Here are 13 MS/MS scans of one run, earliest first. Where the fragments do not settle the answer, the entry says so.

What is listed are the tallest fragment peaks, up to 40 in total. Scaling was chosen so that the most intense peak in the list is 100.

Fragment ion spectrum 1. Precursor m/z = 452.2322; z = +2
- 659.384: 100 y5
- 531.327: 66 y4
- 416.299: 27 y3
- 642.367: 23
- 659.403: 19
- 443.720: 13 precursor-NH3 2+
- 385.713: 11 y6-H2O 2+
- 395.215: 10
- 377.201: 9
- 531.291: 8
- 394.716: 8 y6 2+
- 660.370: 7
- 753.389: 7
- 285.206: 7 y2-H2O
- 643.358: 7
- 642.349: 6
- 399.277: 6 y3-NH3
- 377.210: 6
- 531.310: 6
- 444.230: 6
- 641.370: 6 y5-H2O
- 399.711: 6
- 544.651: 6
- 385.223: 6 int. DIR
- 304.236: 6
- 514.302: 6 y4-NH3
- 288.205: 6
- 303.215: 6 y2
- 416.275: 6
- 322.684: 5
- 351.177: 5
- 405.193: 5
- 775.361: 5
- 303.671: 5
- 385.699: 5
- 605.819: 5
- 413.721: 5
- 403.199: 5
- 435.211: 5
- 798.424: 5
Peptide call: DEQDIRK - 0.90

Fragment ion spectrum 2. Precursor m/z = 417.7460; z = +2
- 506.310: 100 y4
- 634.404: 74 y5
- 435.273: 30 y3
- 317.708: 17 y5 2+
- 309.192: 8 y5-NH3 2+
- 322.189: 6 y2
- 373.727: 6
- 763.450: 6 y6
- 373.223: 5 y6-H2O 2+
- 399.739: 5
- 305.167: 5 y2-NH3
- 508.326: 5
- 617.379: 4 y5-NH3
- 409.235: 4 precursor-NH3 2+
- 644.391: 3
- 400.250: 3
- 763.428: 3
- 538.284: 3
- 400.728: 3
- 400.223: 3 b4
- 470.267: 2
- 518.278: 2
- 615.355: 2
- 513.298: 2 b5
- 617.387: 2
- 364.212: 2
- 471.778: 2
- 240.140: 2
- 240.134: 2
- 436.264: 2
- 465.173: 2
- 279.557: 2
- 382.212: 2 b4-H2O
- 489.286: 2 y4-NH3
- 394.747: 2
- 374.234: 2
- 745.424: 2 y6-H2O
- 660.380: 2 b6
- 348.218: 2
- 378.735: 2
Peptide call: AEKALFR - 0.90

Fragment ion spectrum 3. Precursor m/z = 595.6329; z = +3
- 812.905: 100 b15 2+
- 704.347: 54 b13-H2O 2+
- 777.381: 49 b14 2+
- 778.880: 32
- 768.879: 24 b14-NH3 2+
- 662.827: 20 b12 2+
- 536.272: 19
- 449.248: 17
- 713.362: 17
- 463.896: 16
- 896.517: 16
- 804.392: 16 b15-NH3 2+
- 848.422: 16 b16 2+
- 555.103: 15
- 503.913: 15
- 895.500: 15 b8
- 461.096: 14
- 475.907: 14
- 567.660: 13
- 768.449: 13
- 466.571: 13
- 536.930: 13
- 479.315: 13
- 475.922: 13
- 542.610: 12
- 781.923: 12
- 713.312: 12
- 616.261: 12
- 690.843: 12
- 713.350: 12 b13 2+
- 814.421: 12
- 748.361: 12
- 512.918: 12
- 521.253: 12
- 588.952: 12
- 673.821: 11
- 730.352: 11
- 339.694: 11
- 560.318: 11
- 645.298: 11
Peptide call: KHQSTITVNEEGTQAAA - 0.90

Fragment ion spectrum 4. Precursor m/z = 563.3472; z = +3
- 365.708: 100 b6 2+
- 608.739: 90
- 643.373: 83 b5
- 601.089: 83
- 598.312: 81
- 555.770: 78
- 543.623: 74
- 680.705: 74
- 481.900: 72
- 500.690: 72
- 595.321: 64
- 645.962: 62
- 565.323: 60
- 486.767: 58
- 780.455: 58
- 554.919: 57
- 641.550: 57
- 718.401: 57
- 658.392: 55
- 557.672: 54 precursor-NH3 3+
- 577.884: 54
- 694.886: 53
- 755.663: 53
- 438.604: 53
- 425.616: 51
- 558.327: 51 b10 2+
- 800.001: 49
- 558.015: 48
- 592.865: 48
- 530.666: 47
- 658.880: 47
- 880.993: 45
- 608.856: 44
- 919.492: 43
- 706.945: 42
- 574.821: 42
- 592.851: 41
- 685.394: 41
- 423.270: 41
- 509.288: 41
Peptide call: VMQRKSTGKVLLSLK - 0.60

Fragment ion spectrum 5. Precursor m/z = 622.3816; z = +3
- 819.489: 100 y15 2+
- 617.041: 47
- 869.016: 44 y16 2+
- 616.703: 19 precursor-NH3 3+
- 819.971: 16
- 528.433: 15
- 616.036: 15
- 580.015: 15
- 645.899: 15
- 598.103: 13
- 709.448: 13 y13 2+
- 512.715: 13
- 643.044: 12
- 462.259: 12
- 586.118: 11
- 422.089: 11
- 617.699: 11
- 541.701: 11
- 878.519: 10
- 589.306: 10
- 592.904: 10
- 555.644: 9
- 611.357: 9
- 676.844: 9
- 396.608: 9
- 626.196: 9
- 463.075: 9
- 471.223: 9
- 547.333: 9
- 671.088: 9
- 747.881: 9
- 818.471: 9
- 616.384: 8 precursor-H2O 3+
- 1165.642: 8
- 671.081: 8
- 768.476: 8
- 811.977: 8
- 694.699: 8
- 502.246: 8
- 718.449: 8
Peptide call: KVGYKLHGRTLRPALVG - 0.60

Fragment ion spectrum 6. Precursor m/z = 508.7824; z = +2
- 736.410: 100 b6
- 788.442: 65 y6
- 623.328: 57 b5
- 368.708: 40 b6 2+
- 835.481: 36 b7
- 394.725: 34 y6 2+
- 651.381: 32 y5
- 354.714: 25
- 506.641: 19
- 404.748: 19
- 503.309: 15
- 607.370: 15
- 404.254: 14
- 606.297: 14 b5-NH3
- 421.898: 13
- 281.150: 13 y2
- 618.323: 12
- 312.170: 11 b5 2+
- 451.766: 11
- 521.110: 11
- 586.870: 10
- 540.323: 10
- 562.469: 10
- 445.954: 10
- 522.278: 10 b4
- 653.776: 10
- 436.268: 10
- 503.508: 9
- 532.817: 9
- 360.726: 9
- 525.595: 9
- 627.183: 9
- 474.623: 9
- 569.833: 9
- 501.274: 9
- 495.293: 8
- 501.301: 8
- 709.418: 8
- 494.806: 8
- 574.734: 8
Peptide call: DIHRTLVY - 0.99

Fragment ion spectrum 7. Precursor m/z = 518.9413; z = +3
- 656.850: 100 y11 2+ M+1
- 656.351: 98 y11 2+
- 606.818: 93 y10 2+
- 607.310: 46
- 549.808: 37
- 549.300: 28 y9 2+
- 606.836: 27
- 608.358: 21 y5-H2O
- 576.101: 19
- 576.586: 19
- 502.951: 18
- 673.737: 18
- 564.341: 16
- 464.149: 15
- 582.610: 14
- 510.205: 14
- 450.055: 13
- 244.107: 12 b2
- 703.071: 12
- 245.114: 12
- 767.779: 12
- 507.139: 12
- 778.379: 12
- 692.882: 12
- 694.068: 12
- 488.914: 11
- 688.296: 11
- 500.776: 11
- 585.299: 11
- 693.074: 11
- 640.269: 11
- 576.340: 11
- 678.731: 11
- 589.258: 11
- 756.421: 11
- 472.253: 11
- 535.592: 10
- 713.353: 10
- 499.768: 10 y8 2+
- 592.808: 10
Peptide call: GWVDVDKETLQHK - 0.90

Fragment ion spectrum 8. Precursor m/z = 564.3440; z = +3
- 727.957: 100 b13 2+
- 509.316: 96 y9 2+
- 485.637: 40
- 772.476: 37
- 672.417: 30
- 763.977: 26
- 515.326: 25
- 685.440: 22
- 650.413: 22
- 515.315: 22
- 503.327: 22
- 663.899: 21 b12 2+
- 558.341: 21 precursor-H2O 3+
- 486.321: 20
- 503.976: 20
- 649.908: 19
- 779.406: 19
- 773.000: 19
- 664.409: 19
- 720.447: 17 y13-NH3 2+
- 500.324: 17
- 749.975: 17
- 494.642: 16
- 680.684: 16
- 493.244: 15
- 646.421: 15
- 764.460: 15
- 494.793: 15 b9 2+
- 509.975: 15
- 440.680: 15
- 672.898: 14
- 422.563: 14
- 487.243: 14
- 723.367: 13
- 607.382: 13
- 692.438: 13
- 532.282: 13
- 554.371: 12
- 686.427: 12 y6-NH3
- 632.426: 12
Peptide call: AYVARLSARPKIKAF - 0.90

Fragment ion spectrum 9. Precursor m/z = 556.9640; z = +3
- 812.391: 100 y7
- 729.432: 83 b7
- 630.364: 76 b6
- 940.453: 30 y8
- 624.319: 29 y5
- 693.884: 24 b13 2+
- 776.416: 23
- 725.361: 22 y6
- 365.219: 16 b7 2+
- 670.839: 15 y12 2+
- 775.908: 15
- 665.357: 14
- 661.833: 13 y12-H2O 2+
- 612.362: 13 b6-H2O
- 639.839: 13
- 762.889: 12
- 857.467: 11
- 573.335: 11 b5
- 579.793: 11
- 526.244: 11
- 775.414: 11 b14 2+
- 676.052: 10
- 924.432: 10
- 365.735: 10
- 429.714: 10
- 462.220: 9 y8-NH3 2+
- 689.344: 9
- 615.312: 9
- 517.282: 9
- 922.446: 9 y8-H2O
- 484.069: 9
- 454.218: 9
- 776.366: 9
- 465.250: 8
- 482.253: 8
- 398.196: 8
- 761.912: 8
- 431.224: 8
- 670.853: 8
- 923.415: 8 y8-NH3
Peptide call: KSLPFGVQSTQRGYT - 0.99

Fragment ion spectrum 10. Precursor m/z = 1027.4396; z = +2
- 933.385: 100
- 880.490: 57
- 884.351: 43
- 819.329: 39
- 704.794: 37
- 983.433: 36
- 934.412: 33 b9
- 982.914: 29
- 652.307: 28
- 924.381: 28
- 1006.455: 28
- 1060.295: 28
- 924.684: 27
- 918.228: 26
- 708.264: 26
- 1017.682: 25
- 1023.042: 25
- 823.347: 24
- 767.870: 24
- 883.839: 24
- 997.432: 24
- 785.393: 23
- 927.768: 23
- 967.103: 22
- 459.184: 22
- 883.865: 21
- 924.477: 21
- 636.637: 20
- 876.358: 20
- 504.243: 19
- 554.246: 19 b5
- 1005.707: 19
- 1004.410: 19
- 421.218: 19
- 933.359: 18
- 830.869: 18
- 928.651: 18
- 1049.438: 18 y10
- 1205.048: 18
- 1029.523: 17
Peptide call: EETPPPPGEAGSEEDDEVVA - 0.60

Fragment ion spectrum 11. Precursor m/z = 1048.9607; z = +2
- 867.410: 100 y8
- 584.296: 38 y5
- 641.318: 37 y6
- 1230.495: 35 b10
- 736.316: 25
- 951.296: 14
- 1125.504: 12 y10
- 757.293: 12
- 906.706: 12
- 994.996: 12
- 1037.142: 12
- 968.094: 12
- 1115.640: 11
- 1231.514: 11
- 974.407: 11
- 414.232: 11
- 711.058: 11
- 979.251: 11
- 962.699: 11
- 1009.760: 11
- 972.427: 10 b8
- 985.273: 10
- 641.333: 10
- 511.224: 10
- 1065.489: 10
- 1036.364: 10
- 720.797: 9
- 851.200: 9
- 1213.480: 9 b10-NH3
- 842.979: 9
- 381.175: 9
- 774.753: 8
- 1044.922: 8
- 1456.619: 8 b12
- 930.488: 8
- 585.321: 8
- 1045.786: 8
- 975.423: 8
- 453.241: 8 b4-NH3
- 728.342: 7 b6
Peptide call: QVLEEEDEEEPEGPPEEL - 0.90

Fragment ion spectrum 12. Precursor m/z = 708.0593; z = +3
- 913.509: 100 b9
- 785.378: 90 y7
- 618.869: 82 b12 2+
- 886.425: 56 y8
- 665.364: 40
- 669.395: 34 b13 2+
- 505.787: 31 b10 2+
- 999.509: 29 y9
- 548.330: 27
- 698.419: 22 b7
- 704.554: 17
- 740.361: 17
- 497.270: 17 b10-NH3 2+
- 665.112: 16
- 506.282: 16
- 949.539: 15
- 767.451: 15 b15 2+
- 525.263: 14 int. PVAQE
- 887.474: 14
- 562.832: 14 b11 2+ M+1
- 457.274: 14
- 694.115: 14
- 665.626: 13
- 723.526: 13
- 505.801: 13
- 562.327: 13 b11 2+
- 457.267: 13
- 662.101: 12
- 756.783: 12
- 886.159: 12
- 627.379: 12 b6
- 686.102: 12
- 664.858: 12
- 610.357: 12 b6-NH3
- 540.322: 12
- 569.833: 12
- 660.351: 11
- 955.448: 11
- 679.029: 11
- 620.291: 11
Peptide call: KIQASVATNPIITPVAQENQ - 0.90

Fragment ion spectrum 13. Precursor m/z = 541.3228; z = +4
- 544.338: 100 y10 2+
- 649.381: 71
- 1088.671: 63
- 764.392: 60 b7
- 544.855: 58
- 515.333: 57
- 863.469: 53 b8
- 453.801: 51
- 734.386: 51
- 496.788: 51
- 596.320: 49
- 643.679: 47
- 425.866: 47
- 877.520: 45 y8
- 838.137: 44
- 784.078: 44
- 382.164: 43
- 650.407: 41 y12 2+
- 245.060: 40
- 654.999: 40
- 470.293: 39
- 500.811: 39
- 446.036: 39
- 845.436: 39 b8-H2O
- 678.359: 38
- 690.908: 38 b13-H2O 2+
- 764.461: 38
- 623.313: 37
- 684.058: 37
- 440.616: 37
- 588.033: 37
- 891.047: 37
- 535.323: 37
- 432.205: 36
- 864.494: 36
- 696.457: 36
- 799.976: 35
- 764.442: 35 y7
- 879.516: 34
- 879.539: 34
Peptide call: LSSNKFSVLVPLLARGGKLY - 0.90

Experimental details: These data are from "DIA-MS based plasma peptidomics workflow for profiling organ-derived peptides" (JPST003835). Sample species: Mus musculus. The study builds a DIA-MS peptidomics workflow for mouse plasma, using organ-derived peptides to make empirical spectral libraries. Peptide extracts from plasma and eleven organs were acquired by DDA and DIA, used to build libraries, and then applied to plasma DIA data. The sample: material: liver; extract: endogenous peptide extract. Protease digestion: not performed. The peptides were measured on timsTOF HT.